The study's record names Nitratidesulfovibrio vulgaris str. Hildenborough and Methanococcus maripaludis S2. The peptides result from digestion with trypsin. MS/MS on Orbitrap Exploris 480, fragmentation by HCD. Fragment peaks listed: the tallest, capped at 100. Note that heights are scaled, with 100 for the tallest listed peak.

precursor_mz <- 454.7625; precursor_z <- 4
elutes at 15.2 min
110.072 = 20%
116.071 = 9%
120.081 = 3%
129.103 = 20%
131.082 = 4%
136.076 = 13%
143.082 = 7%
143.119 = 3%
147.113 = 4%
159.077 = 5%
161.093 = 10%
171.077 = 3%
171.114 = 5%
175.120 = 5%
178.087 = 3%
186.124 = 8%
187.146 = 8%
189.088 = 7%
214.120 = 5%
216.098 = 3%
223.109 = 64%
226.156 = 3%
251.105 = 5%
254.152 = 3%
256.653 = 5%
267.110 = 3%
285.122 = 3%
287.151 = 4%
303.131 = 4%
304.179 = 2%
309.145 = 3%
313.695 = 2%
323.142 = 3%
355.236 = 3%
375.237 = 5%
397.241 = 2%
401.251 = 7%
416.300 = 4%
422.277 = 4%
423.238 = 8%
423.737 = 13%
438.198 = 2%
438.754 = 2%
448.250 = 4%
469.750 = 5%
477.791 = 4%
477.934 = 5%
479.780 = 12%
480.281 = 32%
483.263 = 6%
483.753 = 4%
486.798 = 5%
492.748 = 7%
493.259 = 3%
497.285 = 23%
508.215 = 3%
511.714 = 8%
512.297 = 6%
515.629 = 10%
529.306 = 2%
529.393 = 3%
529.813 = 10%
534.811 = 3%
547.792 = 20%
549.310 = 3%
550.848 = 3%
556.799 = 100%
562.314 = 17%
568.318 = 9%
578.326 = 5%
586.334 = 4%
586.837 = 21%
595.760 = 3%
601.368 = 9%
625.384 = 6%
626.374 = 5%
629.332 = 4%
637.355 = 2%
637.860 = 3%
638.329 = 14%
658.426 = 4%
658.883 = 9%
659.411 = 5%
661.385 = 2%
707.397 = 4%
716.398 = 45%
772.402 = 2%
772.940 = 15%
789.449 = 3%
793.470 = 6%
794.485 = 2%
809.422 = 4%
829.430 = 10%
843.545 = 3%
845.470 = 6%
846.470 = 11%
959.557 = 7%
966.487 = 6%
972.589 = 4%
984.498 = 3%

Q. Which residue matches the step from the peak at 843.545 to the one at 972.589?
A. Gap of 129.044 observed, consistent with residue mass 129.043 for glutamate (E).

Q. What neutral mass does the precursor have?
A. By the relation M = (m/z − 1.00728) × 4, M is 1815.021 Da.

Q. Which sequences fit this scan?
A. LGTIDDTKEGKEILKR
Reliability: 99%
Could also be: none close

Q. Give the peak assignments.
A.
716.40,y_12++
772.94,y_13++
515.63,y_13+++
568.32,y_15+++
658.88,y_11++
601.37,y_10++
401.25,y_10+++
477.93,y_12+++
175.12,y_1
171.11,b_2
486.80,y_8++
422.28,y_7++
477.79,y_8-H2O++
972.59,y_8
707.40,y_12-H2O++
658.43,y_5
416.30,y_3
254.15,b_3-H2O
550.85,y_9++
549.31,y_14+++
843.55,y_7
143.12,a_2
Probable second peptide in the scan: HEGPSHMVM[Oxidation]PAIHLSR (4+, m/z 454.48): b_2 267.11, y_3 375.24, b_5 508.22, y_4 512.30, y_5 625.38, y_7 793.47